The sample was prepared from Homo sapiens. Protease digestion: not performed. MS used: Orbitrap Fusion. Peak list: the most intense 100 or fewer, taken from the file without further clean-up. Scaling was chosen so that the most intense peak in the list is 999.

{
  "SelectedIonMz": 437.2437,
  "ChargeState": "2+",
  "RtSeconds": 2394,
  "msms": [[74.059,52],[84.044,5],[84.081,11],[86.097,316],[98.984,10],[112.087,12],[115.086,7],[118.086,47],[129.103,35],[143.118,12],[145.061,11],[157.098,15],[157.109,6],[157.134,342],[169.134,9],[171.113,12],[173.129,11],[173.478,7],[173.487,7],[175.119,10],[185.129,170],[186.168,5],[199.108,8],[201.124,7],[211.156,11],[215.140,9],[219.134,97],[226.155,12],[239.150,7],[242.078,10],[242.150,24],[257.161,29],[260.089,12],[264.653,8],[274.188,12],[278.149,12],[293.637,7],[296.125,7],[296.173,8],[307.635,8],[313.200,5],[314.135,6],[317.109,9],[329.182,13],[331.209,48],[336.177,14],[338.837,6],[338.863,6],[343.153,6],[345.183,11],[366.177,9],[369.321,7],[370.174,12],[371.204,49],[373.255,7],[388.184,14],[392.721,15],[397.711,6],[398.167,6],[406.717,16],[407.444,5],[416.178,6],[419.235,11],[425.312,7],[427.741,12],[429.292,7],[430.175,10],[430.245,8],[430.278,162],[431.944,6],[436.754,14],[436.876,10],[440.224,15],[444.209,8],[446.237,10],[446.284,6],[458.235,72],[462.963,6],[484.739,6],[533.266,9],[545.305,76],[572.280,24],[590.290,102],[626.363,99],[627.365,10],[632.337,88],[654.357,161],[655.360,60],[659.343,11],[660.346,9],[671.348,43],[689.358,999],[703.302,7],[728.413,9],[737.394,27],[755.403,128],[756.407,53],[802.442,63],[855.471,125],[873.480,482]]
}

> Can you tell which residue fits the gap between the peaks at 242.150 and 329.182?
Delta = 87.032; match: serine (S) (residue mass 87.032).

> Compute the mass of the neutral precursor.
(m/z − 1.00728) × 2 = 872.473 Da.

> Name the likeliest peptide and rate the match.
ALGSDGVRV (99%)

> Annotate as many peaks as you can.
86.097 -> imm(L/I); 112.087 -> imm(R-NH3); 118.086 -> y1; 129.103 -> int(GV-CO); 143.118 -> int(LG-CO); 145.061 -> int(GS); 157.098 -> int(GV); 157.134 -> a2; 171.113 -> int(LG); 185.129 -> b2; 242.078 -> int(GSD-H2O); 242.150 -> b3; 257.161 -> y2-NH3; 260.089 -> int(GSD); 274.188 -> y2; 313.200 -> int(GVR); 317.109 -> int(GSDG); 329.182 -> b4; 336.177 -> y7-H2O++; 345.183 -> y7++; 373.255 -> y3; 392.721 -> y8-H2O++; 430.278 -> y4; 444.209 -> b5; 545.305 -> y5; 632.337 -> y6; 671.348 -> y7-H2O; 689.358 -> y7; 802.442 -> y8; 873.480 -> precursor

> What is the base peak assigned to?
For m/z 689.358, the assignment is y7: the last 7 residues (GSDGVRV), charge 1+.

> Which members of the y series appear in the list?
y1, y2, y3, y4, y5, y6, y7 and y8.